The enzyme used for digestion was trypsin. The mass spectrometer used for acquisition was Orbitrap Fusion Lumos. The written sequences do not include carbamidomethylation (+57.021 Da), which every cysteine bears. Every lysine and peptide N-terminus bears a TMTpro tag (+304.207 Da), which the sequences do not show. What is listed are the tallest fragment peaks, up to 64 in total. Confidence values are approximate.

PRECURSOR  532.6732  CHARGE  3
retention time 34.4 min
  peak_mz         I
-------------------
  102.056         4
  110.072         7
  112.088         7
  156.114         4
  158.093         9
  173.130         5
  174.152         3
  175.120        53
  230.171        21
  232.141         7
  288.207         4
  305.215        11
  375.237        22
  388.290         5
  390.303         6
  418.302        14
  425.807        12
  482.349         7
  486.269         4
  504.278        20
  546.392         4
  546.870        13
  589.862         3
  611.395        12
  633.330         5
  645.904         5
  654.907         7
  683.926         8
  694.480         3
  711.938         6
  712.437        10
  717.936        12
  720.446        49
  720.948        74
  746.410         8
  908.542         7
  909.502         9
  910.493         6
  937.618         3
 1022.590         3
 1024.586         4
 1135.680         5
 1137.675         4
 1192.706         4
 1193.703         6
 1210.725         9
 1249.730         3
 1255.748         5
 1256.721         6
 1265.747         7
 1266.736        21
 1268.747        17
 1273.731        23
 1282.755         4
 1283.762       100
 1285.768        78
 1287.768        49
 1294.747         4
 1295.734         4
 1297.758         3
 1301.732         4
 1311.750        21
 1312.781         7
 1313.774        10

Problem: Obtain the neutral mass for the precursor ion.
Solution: 1594.998 Da; that is (m/z − 1.00728) times 3.

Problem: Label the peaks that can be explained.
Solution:
  175.120 y1
  375.237 y3
  504.278 y4
  418.302 b1
  546.870 b4++
  611.395 b5++
  425.807 b2++
  305.215 intact tag
  158.093 y1-NH3
  746.410 y6
  482.349 b3++
  654.907 b6++
  112.088 imm R-NH3
  390.303 a1
  645.904 b6-H2O++
  633.330 y5
  288.207 y2
  102.056 imm E
  486.269 y4-H2O
  589.862 y7++

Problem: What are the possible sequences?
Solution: LKLEESLR
Estimated confidence: 99%

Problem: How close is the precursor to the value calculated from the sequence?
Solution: The deviation from the calculated m/z of 532.6707 is +4.7 ppm.

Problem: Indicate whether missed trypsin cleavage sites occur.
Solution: Yes, 1: after K2.